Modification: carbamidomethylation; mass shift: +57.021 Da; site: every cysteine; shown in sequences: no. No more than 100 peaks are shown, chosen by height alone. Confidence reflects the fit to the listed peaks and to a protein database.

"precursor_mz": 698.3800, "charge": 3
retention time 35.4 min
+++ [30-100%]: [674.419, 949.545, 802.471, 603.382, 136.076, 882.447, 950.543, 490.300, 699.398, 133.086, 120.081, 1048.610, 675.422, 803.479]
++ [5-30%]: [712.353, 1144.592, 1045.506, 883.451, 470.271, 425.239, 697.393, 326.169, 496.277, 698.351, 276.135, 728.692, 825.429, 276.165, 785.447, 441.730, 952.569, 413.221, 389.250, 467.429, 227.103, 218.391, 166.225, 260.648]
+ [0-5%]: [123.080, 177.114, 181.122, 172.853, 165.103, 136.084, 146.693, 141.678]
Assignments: 276.165 [y2]; 389.250 [y3]; 490.300 [y4]; 603.382 [y5]; 674.419 [y6]; 802.471 [y7]; 949.545 [y8]; 1048.610 [y9]; 227.103 [b2]; 326.169 [b3]; 425.239 [b4]; 496.277 [b5]; 712.353 [b7]; 825.429 [b8]; 882.447 [b9]; 1045.506 [b10]; 1144.592 [b11]; 785.447 [y7-NH3]; 276.135 [int(FQ)]; 120.081 [Imm-F]; 136.076 [Imm-Y]; 675.422 [y6 M+1]; 803.479 [y7 M+1]; 883.451 [b9 M+1]; 950.543 [y8 M+1]
Likeliest peptide: PEVVASELGYVFQAITLTR (confident)
Modifications: none
Chemical formula: C96H153N23O29
Calculated mass: 2092.1205 Da
Matched intensity: 81%
From protein: Uroporphyrinogen decarboxylase (UROD, P06132)
Residues: 124-142

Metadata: Species of origin: Homo sapiens. Sample details: run type: fraction series; strain: HEK293; material: cells; fraction: 10. Fragmentation technique: HCD.